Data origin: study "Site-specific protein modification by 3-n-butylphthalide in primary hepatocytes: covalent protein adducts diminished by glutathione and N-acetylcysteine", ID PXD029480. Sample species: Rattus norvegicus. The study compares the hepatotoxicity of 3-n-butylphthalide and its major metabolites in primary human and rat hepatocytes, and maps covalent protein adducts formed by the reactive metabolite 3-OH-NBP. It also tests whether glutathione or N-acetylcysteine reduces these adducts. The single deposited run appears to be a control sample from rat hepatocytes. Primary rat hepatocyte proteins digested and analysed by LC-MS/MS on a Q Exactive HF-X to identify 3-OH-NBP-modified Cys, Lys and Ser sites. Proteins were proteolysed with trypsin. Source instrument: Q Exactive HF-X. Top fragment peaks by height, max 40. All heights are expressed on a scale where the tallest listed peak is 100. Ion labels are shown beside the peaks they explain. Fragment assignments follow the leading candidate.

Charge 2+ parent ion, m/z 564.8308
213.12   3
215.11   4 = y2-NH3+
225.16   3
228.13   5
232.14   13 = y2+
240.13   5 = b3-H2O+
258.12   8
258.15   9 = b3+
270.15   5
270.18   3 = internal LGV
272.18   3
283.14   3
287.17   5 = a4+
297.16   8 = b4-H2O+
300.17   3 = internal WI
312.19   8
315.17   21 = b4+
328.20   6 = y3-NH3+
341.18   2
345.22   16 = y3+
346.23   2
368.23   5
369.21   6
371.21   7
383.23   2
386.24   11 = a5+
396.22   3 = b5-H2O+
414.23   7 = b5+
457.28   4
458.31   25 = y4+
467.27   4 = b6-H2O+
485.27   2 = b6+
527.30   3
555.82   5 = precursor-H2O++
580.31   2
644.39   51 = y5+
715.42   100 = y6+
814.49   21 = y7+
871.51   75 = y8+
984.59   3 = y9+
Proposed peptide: SGLGVAWIIGR (confidence 99%)
Mods: none
Chemical formula: C52H85N15O13
Share of listed intensity explained: 85%
Cleavages seen: 8 of 10
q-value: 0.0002
Observed mass: 1127.647 Da